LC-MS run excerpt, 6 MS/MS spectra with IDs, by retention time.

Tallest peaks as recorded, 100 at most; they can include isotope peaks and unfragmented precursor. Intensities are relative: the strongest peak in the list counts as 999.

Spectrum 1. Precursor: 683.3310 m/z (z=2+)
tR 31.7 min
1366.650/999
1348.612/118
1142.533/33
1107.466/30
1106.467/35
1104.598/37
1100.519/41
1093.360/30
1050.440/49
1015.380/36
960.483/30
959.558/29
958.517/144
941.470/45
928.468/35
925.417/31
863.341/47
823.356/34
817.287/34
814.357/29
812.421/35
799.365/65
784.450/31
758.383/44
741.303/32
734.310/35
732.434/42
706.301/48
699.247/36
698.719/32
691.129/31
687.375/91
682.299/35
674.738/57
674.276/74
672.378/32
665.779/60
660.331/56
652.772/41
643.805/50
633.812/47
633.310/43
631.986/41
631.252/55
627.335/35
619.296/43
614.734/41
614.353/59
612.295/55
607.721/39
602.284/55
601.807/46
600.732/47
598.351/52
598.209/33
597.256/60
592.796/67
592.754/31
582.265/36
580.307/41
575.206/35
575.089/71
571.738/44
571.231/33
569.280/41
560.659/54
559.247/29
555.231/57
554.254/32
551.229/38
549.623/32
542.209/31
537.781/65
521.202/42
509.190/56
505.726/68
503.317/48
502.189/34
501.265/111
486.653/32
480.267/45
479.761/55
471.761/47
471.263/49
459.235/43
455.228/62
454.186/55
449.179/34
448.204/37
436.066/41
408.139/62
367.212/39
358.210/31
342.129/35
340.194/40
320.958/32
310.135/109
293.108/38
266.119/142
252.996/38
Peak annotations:
- 503.317: y4
- 732.434: y6
- 958.517: y8
- 479.761: y8^2
- 601.807: y10^2
- 293.108: b2
- 408.139: b3
- 863.341: b7
- 1106.467: b9
- 614.353: y5-NH3
- 592.796: y10-H2O^2
- 480.267: y8^2 M+1
- 1107.466: b9 M+1
What it could be:
1. YEDPETQKDIK	90%
Modified residues: none
Error: +1.1 ppm
Explained intensity: 13%
Taxon: Schizosaccharomyces pombe
Precursor neutral mass: 1364.647 Da

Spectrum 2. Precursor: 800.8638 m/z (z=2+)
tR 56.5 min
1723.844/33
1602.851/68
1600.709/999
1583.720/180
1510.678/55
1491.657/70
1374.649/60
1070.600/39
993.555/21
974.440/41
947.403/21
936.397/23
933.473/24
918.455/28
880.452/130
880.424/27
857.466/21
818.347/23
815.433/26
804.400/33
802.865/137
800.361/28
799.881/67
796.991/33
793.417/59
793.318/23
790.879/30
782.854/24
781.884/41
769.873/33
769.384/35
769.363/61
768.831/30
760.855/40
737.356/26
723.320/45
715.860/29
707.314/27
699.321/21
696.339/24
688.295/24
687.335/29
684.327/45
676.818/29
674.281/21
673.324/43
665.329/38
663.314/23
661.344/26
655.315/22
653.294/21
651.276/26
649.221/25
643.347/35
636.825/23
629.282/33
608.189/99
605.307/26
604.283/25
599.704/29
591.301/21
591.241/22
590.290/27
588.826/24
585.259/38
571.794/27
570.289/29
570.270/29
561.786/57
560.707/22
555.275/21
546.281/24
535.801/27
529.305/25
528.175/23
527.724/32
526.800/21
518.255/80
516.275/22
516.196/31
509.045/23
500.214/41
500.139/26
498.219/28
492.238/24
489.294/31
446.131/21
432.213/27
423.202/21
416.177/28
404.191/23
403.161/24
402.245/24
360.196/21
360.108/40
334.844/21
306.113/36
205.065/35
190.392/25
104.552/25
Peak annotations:
- 518.255: y4
- 665.329: y5
- 793.417: y6
- 880.452: y7
- 561.786: y9^2
- 676.818: y11^2
- 608.189: b5
- 936.397: b8
- 432.213: y7-NH3^2
- 591.241: b10-NH3^2
- 1600.709: parent
What it could be:
1. M[Oxidation]TDDELSKFDVER	90%
Modified residues: oxidation on M1
Error: +2.7 ppm
Explained intensity: 35%
Taxon: Schizosaccharomyces pombe
Precursor neutral mass: 1599.713 Da

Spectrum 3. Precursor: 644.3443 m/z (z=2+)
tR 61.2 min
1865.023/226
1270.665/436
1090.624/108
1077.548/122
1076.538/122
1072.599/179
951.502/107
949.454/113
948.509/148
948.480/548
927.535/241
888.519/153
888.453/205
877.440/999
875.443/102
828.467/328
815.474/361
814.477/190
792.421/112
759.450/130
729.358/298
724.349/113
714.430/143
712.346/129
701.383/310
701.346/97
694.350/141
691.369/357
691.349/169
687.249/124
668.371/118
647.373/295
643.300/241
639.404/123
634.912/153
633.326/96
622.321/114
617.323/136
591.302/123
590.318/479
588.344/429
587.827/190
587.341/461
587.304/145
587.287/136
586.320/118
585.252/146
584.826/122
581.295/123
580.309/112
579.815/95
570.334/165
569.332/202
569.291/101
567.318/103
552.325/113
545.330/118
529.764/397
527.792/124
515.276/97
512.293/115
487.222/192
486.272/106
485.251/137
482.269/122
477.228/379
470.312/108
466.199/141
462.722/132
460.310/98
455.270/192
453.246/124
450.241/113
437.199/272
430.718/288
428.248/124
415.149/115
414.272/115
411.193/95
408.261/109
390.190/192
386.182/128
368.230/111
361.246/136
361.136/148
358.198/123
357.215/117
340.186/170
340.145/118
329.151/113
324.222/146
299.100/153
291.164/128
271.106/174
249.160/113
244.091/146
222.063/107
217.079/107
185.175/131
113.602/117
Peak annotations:
- 361.246: y3
- 587.341: y5
- 701.383: y6
- 814.477: y7
- 217.079: b2
- 361.136: b4
- 587.304: b6
- 701.346: b7
- 569.332: y5-H2O
- 455.270: y8-H2O^2
- 527.792: y10-NH3^2
- 569.291: b6-H2O
What it could be:
1. TDGSLLNPELTK	90%
Modified residues: none
Error: +1.7 ppm
Explained intensity: 12%
Taxon: Schizosaccharomyces pombe
Precursor neutral mass: 1286.674 Da

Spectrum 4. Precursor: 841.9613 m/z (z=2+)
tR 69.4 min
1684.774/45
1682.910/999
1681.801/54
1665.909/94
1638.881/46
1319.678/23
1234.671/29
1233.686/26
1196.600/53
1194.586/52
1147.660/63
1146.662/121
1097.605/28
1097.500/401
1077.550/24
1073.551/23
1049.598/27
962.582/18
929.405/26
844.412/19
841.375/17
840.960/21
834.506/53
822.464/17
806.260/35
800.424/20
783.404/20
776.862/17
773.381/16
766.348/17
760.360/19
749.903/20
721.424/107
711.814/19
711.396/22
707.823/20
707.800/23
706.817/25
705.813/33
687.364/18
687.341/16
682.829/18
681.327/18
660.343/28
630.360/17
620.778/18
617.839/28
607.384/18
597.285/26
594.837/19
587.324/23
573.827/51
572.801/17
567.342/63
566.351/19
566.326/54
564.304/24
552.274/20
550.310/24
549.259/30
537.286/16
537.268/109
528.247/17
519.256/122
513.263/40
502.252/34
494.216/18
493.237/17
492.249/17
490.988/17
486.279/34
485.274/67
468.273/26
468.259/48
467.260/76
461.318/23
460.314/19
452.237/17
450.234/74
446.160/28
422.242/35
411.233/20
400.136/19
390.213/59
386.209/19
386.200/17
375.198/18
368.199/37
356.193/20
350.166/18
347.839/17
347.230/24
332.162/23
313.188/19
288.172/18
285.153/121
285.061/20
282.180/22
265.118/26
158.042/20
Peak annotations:
- 347.230: y3
- 460.314: y4
- 607.384: y5
- 721.424: y7
- 834.506: y8
- 962.582: y9
- 1049.598: y10
- 1146.662: y11
- 573.827: y11^2
- 1233.686: y12
- 450.234: b4
- 537.268: b5
- 519.256: b5-H2O
- 1319.678: b13-NH3
- 660.343: b13-NH3^2
- 422.242: a4
- 1682.910: parent
- 1147.660: y11 M+1
What it could be:
1. GKTYSPSQIGGFILSK	99%
Modified residues: none
Error: +2.5 ppm
Explained intensity: 41%
Taxon: Schizosaccharomyces pombe
Precursor neutral mass: 1681.908 Da

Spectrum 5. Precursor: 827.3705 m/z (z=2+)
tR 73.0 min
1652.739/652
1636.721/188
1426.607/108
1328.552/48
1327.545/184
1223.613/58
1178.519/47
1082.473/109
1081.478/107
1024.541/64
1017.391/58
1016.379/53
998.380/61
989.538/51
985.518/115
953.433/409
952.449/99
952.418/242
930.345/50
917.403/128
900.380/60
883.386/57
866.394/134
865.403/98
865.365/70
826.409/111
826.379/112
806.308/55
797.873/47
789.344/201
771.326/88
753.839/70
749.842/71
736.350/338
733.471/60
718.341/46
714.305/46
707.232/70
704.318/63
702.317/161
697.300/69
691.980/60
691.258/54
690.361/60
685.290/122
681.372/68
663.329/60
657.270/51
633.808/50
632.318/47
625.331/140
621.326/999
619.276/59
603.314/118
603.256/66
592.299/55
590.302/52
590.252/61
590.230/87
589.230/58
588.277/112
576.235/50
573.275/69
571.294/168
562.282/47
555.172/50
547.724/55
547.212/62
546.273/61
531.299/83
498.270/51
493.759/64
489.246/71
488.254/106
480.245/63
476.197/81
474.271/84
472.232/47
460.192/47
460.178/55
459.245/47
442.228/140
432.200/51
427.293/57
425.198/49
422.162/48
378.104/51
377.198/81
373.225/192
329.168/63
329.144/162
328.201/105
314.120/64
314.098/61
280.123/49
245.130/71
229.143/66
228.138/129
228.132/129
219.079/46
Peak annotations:
- 377.198: y3
- 621.326: y5
- 736.350: y6
- 865.403: y7
- 952.418: y8
- 1081.478: y9
- 1327.545: y11
- 1426.607: y12
- 228.132: b2
- 442.228: b4
- 573.275: b5
- 702.317: b6
- 789.344: b7
- 753.839: b13^2
- 603.314: y5-H2O
- 718.341: y6-H2O
- 425.198: b4-NH3
- 685.290: b6-NH3
- 771.326: b7-H2O
- 900.380: b8-H2O
- 1016.379: b9-NH3
- 329.144: internal NVD
- 373.225: internal PFK
- 474.271: internal PFKT
- 488.254: internal DPFK
- 1017.391: b9-NH3 M+1
- 1082.473: y9 M+1
- 1328.552: y11 M+1
What it could be:
1. INVDMESEDPFKTE	99%
Modified residues: none
Error: +1.5 ppm
Explained intensity: 41%
Taxon: Schizosaccharomyces pombe
Precursor neutral mass: 1652.726 Da

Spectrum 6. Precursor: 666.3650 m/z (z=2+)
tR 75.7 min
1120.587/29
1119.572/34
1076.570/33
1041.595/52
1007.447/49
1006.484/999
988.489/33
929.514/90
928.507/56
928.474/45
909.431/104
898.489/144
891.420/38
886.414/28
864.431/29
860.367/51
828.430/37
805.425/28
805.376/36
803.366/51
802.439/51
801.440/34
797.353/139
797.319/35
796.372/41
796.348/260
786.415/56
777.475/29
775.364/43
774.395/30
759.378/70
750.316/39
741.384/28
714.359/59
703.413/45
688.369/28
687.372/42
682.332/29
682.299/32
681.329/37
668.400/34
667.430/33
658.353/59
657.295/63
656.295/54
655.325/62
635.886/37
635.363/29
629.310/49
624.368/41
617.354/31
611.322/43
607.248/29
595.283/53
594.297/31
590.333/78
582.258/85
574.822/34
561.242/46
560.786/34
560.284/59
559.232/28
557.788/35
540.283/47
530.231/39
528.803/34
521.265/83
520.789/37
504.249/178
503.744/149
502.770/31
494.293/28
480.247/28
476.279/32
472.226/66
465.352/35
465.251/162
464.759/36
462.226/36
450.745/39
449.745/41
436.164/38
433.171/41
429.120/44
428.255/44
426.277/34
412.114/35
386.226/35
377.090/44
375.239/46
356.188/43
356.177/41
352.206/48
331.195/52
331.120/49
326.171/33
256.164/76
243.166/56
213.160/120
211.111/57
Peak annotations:
- 480.247: y4
- 594.297: y5
- 681.329: y6
- 796.348: y7
- 909.431: y8
- 1006.484: y9
- 503.744: y9^2
- 1119.572: y10
- 560.284: y10^2
- 213.160: b2
- 891.420: y8-H2O
- 326.171: internal PID
- 504.249: y9^2 M+1
- 560.786: y10^2 M+1
- 682.332: y6 M+1
- 797.353: y7 M+1
What it could be:
1. VLIPIDSNEFGK	99%
Modified residues: none
Error: +1.6 ppm
Explained intensity: 37%
Taxon: Schizosaccharomyces pombe
Precursor neutral mass: 1330.715 Da

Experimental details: Sample origin: Schizosaccharomyces pombe 927. Conditions of this sample: material: mitochondria; extract: anti-cMyc immunoprecipitate. Proteolytic enzyme: trypsin. The mass spectrometer used for acquisition was timsTOF Pro.